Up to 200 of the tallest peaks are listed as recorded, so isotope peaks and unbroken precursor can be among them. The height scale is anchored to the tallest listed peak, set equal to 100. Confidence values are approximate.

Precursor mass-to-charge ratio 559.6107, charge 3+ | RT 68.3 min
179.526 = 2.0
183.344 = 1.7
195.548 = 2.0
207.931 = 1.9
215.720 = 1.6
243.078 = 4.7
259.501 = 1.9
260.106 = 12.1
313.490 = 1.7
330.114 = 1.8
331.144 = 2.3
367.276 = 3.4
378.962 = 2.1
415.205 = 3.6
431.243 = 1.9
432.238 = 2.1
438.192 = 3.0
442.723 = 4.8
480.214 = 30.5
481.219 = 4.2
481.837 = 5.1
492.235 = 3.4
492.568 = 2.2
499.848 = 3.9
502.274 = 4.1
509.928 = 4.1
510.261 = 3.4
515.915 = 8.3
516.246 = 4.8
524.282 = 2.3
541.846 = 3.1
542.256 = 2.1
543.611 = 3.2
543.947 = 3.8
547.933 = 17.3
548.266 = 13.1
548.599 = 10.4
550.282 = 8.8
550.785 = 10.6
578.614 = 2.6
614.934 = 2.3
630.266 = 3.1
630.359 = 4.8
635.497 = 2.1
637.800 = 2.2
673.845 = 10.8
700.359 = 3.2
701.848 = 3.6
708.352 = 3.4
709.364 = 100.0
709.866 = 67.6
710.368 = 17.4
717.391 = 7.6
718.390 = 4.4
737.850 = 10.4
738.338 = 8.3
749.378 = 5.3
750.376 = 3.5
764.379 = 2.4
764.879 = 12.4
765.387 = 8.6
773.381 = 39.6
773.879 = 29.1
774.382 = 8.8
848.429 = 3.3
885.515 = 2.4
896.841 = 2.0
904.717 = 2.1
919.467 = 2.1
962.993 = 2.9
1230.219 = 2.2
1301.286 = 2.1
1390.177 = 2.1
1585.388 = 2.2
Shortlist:
#1 MQANNAKAMSARAEAI | 99%
Molecular formula: C67H117N23O23S2; Theoretical neutral mass: 1675.8134 Da; Matched intensity: 48%; Backbone bonds with an ion: 9 of 15; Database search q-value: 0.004; Source protein: Large ribosomal subunit protein eL29 (RPL29, P47914); Residues: 57-72; Species: Homo sapiens
What each peak is:
m/z 243.078: b2-17
m/z 260.106: b2
m/z 331.144: b3
m/z 415.205: b8(2+)
m/z 524.282: y10(2+)
m/z 630.266: b6
m/z 630.359: y6
m/z 637.800: b12(2+)
m/z 673.845: y13(2+)
m/z 700.359: y7-17
m/z 709.364: y14(2+)
m/z 709.866: y14(2+)+i
m/z 710.368: y14(2+)+2i
m/z 717.391: y7
m/z 718.390: y7+i
m/z 737.850: b14(2+)
m/z 764.379: y15-18(2+)
m/z 764.879: y15-17(2+)
m/z 765.387: y15-17(2+)+i
m/z 848.429: y8
m/z 919.467: y9

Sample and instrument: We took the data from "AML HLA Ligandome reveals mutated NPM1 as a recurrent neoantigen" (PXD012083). Sampled organism(s): Homo sapiens. Sample details: material: peripheral blood mononuclear cells; clinical group: acute myeloid leukemia; extract: HLA-bound peptides (immunoprecipitation). Proteolytic digestion was not part of the sample preparation. These are CID spectra.